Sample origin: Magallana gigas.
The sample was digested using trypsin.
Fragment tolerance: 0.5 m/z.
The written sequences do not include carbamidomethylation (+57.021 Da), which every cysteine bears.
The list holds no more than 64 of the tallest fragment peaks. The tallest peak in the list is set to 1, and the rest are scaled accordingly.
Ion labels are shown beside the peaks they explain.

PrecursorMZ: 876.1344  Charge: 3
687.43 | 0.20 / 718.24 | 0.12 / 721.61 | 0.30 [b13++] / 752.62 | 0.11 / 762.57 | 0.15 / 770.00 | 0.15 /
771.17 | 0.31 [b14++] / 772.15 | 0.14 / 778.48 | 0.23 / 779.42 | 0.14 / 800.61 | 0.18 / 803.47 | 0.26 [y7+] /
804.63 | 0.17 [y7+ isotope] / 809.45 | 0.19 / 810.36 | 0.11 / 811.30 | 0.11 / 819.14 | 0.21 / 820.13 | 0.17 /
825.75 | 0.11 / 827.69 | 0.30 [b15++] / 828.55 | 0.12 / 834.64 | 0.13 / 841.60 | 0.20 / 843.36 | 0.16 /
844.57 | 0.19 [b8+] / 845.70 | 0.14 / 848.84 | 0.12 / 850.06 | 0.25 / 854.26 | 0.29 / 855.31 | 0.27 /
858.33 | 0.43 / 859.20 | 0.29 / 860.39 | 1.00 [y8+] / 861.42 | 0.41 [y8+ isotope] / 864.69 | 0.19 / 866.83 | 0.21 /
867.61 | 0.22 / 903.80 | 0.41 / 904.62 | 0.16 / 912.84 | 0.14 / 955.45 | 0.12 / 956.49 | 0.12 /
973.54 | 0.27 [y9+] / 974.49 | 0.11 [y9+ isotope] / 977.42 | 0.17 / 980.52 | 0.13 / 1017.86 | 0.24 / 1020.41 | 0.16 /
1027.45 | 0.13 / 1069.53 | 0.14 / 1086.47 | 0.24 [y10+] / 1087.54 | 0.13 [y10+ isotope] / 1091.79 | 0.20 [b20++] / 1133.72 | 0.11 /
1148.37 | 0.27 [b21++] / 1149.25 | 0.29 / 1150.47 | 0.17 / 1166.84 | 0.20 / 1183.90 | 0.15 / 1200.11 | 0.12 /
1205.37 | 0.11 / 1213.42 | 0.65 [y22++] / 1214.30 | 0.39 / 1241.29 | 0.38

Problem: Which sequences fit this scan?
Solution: ISAVSEKECPLNLVLLGNEDLANK (good, 90%)

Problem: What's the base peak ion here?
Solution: m/z 860.39 is identified as y8+, representing the last 8 residues (GNEDLANK), charge 1+.

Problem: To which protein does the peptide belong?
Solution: Rho GTPase-activating protein 5 (CGI_10028030, K1S493), residues 597 to 620 (other genes whose proteins hold it: 1).

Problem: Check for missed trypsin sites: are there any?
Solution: Yes, 1: after K7.

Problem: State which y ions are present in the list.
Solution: y7, y8, y9, y10 and y22.